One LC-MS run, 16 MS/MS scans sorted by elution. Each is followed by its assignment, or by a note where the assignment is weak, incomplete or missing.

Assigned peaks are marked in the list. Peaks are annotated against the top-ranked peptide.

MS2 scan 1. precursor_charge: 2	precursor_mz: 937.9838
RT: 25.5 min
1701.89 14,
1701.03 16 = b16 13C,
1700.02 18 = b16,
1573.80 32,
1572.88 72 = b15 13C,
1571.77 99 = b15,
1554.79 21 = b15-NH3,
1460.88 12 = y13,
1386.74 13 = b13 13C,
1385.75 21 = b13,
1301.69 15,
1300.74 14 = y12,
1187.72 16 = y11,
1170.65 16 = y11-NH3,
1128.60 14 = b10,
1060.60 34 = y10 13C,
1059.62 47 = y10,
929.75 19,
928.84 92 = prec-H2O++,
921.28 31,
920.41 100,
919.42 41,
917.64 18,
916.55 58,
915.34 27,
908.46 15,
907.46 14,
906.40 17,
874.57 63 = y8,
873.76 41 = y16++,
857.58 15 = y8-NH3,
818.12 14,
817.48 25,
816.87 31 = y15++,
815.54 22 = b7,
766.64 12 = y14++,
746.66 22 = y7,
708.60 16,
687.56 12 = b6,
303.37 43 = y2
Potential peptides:
- KLTAC[Carbamidomethyl]LQGQQGAEADKR selected as M+1: 99%
PTMs: carbamidomethylation on C5
Calculated mass: 1872.9476 Da
Protein: Rho GTPase-activating protein 44 (Arhgap44, Q5SSM3)
Species: Mus musculus

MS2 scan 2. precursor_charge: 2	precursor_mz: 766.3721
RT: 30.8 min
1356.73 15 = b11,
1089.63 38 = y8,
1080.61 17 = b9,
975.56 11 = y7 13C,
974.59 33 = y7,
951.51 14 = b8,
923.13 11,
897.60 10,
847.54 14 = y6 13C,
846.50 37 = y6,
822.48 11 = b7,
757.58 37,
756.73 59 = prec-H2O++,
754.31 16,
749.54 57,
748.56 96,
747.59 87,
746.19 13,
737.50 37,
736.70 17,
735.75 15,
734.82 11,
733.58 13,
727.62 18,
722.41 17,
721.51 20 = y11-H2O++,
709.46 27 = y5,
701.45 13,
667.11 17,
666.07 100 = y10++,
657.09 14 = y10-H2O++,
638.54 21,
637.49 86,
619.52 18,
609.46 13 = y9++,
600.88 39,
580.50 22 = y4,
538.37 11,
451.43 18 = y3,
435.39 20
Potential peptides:
- AEIQDQHEEYIR selected as M+1: 99%
PTMs: none
Calculated mass: 1529.7110 Da
Protein: Kinesin-like protein KIF3C (Kif3c, O35066)
Species: Mus musculus

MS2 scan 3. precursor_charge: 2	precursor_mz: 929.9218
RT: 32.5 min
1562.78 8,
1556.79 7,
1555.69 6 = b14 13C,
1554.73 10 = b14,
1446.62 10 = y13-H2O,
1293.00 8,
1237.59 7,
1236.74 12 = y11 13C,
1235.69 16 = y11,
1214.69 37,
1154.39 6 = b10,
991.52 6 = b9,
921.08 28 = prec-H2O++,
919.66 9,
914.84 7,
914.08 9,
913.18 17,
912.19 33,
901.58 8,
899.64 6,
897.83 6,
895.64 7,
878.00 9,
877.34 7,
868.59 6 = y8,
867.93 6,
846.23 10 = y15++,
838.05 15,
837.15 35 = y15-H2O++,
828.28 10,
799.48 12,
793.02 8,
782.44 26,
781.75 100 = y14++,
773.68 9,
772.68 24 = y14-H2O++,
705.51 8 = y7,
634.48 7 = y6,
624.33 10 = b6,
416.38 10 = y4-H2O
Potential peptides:
- APEPNN[Deamidated]HTEYASIETGK: 70%
- APEPN[Deamidated]NHTEYASIETGK: 25%

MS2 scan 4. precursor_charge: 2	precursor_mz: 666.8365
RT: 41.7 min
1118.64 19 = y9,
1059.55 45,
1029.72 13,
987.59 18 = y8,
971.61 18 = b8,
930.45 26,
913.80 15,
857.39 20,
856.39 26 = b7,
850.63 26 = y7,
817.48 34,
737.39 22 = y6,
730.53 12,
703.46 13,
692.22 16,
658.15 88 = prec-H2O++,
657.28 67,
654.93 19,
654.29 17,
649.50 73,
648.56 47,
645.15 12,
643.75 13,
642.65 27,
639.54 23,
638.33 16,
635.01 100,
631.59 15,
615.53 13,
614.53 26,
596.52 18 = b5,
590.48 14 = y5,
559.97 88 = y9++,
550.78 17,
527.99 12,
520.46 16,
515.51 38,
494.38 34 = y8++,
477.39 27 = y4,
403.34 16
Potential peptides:
- TIMHLM[Oxidation]IN[Deamidated]NTK: 85%
- TIMHLM[Oxidation]INN[Deamidated]TK: 15%
PTMs: oxidation on M6 and deamidation on N8
Calculated mass: 1331.6577 Da

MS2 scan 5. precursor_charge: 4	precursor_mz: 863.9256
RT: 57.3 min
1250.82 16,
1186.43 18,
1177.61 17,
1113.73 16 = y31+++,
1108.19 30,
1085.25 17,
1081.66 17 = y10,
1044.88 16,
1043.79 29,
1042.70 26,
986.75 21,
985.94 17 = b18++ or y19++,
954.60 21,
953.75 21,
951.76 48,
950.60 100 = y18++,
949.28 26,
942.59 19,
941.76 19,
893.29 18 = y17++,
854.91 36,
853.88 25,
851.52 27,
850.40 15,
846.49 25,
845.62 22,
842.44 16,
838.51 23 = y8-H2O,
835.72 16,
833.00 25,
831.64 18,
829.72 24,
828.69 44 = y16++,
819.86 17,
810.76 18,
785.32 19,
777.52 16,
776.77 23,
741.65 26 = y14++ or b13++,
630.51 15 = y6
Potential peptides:
- ISENYSDKSDVENADESSSSILKPLISPAAER selected as M+1: 65%
- ISENYSDKSDVEN[Deamidated]ADESSSSILKPLISPAAER: 15%
- ISEN[Deamidated]YSDKSDVENADESSSSILKPLISPAAER: 5%
Protein: Electrogenic sodium bicarbonate cotransporter 1 (Slc4a4, O88343)
Species: Mus musculus

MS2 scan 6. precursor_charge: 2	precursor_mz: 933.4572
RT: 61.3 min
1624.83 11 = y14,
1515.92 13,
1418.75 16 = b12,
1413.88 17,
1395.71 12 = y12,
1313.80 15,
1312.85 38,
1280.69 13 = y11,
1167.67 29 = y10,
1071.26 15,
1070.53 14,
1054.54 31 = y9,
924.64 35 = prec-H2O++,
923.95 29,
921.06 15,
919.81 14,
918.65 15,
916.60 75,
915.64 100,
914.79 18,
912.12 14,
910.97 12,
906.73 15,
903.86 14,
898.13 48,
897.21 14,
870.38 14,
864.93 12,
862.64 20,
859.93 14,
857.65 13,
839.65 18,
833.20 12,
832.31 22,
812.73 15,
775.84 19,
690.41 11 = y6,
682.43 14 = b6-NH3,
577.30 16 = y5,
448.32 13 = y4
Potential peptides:
- QLTQDLLNSYIEN[Deamidated]EGK: 90%
PTMs: deamidation on N13
Calculated mass: 1864.9054 Da
Protein: Heat shock 70 kDa protein 4L (Hspa4l, P48722)
Species: Mus musculus

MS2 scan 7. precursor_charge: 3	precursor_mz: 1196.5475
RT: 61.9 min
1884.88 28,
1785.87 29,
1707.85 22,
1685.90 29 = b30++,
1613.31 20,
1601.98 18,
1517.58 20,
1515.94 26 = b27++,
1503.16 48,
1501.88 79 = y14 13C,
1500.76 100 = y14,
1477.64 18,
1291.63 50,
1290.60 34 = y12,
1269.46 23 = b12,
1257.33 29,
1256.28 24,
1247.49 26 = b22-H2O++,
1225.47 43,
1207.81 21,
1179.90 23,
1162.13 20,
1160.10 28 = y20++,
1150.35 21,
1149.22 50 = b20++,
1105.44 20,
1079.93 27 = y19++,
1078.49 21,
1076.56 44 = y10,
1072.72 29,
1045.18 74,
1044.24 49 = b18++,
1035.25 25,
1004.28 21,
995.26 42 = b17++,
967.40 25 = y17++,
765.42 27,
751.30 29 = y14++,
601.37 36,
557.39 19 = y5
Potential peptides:
- KFC[Carbamidomethyl]ASGPYGGEDC[Carbamidomethyl]PQ[Deamidated]WM[Oxidation]VPITISTSEDPNQAK: 65%
- KFC[Carbamidomethyl]ASGPYGGEDC[Carbamidomethyl]PQWM[Oxidation]VPITISTSEDPNQAK selected as M+1: 20%
Protein: Puromycin-sensitive aminopeptidase (Npepps, Q11011)
Species: Mus musculus

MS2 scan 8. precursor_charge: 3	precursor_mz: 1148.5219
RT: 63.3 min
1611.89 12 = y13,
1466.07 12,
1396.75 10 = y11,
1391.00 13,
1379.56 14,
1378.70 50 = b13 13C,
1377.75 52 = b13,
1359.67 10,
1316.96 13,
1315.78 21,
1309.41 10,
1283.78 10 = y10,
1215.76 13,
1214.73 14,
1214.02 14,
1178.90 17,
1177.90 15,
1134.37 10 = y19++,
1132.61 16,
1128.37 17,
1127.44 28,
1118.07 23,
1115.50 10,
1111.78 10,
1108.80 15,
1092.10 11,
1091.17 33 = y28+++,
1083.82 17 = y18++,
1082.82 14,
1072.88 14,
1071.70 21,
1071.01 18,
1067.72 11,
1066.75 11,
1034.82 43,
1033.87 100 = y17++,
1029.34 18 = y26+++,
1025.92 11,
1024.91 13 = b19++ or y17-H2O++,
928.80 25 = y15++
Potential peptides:
- GDADTKDESEETVPNPFSQLTDQ[Deamidated]ELEEYKK: 60%
- GDADTKDESEETVPNPFSQ[Deamidated]LTDQELEEYKK: 5%

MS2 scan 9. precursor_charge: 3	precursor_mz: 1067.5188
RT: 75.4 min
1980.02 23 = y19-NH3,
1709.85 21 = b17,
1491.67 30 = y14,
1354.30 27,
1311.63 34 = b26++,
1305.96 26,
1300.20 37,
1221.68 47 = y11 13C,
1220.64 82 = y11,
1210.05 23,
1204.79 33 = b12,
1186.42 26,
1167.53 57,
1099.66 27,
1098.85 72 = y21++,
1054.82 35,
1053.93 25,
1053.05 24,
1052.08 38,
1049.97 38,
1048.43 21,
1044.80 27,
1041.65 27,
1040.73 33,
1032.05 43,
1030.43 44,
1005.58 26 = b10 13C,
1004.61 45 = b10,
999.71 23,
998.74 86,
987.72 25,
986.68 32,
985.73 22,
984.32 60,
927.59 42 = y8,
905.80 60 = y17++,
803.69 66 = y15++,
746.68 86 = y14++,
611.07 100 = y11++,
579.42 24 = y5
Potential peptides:
- GGTSPYNTLIAESVGFN[Deamidated]PSSPPVFNSPGSYR: 55%
- GGTSPYNTLIAESVGFNPSSPPVFNSPGSYR selected as M+1: 30%
Protein: Adhesion G protein-coupled receptor L1 (Adgrl1, Q80TR1)
Species: Mus musculus

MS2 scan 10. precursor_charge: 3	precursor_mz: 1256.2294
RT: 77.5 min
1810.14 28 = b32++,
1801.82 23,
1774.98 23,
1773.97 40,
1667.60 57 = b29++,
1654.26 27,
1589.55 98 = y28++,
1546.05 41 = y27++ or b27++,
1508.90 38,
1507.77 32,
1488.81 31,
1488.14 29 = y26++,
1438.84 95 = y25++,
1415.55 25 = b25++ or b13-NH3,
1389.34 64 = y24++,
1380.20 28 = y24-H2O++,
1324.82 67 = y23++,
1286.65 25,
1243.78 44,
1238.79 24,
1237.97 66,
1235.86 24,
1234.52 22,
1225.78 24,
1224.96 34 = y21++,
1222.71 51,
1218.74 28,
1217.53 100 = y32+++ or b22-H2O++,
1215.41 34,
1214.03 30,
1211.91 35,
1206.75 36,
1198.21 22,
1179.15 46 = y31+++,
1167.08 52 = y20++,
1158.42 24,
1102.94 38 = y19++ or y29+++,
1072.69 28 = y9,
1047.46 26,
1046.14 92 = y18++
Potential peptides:
- DDNNESDVVESLDEIYHTGTFAQIHEMQDLGDK selected as M+2: 55%
- DDN[Deamidated]NESDVVESLDEIYHTGTFAQIHEMQDLGDK selected as M+1: 10%
- DDNN[Deamidated]ESDVVESLDEIYHTGTFAQIHEMQDLGDK selected as M+1: 10%
- DDNNESDVVESLDEIYHTGTFAQ[Deamidated]IHEMQDLGDK selected as M+1: 5%
Protein: Lon protease homolog, mitochondrial (Lonp1, Q8CGK3)
Species: Mus musculus

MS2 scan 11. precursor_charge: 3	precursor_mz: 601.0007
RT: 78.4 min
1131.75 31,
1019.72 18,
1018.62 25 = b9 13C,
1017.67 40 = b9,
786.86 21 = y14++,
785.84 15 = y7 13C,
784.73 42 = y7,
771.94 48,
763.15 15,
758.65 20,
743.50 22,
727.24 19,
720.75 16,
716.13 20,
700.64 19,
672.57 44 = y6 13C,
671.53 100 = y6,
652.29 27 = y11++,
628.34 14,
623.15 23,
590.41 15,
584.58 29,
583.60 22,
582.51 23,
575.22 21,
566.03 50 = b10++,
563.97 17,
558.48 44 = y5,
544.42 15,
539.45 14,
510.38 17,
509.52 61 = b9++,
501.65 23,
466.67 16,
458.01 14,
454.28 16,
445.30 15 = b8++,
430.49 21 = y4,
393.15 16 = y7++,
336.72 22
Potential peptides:
- NN[Deamidated]GVLFENQLLQIGLK: 35%
- NNGVLFEN[Deamidated]QLLQIGLK: 35%
- N[Deamidated]NGVLFENQLLQIGLK: 10%
- NNGVLFENQ[Deamidated]LLQIGLK: 10%
Protein: AP-2 complex subunit alpha-2 (Ap2a2, P17427)
Species: Mus musculus

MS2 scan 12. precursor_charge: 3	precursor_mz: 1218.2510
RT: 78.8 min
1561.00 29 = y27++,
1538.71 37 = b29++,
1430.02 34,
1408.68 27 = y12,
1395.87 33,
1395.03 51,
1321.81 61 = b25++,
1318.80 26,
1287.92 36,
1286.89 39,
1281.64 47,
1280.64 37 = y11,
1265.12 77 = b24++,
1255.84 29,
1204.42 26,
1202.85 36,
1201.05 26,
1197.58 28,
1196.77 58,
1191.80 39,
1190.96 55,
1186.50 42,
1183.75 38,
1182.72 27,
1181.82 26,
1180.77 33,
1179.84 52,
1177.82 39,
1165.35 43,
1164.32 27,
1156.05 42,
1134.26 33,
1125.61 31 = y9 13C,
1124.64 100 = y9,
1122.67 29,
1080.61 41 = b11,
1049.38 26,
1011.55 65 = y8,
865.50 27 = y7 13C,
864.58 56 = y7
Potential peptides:
- TGGMSVTPHVLPDDSQ[Deamidated]LDTYEQGVLFSSLC[Carbamidomethyl]LER: 45%
- TGGMSVTPHVLPDDSQLDTYEQ[Deamidated]GVLFSSLC[Carbamidomethyl]LER: 25%
- TGGMSVTPHVLPDDSQLDTYEQGVLFSSLC[Carbamidomethyl]LER selected as M+1: 20%
Protein: Presequence protease, mitochondrial (Pitrm1, Q8K411)
Species: Mus musculus

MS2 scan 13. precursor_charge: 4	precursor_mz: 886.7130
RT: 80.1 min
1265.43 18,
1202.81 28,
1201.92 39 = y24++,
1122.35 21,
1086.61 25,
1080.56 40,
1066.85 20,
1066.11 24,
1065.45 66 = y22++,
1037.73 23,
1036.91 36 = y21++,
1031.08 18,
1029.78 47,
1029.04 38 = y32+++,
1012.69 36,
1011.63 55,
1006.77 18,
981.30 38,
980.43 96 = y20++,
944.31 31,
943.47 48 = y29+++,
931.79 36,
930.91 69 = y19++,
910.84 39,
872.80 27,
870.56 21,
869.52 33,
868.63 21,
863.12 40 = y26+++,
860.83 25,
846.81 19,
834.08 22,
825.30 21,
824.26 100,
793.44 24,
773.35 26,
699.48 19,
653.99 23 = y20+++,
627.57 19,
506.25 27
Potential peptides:
- QGSSVDAAVAAALC[Carbamidomethyl]LGIVAPHSSGLGGGGVMLVHDIR selected as M+1: 55%
- Q[Deamidated]GSSVDAAVAAALC[Carbamidomethyl]LGIVAPHSSGLGGGGVMLVHDIR: 25%

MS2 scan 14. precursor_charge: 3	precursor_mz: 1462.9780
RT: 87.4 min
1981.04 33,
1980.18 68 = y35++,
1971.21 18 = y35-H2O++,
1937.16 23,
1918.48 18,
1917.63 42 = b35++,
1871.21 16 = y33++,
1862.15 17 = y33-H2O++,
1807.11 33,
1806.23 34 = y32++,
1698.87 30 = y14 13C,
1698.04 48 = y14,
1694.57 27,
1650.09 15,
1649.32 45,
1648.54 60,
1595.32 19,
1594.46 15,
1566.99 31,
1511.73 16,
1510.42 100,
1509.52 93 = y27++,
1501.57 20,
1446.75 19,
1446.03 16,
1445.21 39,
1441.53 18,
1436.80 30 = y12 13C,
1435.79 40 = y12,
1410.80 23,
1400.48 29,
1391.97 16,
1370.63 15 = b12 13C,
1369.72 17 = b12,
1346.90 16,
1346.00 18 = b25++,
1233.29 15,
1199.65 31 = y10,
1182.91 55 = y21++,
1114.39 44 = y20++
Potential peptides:
- SQNVSMESEVYDTPENIVHGSGSQ[Deamidated]LFDHVAEC[Carbamidomethyl]LGDFMEK: 40%
- SQNVSMESEVYDTPEN[Deamidated]IVHGSGSQLFDHVAEC[Carbamidomethyl]LGDFMEK: 20%

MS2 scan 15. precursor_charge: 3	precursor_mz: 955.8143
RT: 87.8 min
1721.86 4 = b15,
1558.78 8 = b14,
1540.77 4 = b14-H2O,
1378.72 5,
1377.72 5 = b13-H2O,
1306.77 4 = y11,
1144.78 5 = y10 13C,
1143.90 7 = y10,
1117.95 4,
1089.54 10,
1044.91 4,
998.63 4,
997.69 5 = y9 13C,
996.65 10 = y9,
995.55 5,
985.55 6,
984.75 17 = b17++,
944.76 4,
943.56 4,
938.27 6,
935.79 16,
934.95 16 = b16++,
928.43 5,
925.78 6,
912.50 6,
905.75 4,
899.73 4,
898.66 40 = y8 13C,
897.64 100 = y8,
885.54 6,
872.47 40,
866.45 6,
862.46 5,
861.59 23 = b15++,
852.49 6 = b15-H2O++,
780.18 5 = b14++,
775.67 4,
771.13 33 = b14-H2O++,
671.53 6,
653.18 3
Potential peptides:
- IVTSASTDLQDYTYYFVPAPWLSVK selected as M+1: 60%

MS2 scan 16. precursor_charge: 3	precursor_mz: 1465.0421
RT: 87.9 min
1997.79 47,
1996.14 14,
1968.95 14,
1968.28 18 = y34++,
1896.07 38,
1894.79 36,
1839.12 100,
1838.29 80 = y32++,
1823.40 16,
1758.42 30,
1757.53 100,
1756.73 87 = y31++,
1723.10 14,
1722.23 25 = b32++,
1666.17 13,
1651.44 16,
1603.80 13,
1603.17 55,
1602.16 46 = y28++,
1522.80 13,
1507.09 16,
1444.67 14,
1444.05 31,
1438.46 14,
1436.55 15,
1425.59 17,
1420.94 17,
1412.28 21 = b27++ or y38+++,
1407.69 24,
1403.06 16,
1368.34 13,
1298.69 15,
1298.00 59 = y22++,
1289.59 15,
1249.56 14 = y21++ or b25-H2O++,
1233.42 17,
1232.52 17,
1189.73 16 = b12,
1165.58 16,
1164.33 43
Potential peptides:
- ASIGAGFIYPLVGTMSTMPGLPTRPC[Carbamidomethyl]FYDIDLDTETEQ[Deamidated]VK selected as M+1: 85%
- ASIGAGFIYPLVGTMSTMPGLPTRPC[Carbamidomethyl]FYDIDLDTETEQVK selected as M+2: 5%
PTMs: carbamidomethylation on C26 and deamidation on Q38
Calculated mass: 4391.1051 Da
Protein: Monofunctional C1-tetrahydrofolate synthase, mitochondrial (Mthfd1l, Q3V3R1)
Species: Mus musculus

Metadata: The sample under study is from Mus musculus. Sample conditions: run type: fraction series; material: brain; extract: whole proteome, in-gel tryptic digest; fraction: 5. The peptides result from digestion with trypsin. Fragment spectra were generated by CID and measured on LTQ Orbitrap. Fragments were measured at unit resolution, so match them within 0.5 m/z.